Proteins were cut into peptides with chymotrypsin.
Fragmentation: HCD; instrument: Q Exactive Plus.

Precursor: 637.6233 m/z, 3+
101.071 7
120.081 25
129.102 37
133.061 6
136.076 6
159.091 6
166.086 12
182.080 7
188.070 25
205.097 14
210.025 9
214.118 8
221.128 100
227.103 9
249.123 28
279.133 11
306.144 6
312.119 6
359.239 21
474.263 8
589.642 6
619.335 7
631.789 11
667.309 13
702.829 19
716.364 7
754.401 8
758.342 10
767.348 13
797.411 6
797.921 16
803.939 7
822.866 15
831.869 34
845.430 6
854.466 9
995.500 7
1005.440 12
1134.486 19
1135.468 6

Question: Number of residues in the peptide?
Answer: 16 residues long.

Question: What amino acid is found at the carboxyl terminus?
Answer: Leucine or isoleucine [L/I].

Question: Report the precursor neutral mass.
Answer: Taking the proton mass 1.00728 off the m/z and then multiplying by 3 gives 1909.848 Da.

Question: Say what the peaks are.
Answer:
359.239 y3
474.263 y4
716.364 y6
1005.440 y8
1134.486 y9
631.789 y10++
667.309 y11++
702.829 y12++
767.348 y13++
831.869 y14++
249.123 b2
758.342 y13-H2O++
822.866 y14-H2O++
221.128 a2
101.071 imm. Q
120.081 imm. F

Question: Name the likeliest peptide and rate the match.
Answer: TFEEAAKEC(cam)ENQDARL
Estimated confidence: confident

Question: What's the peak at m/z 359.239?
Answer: m/z 359.239 is y3: the last 3 residues (ARL), charge 1+.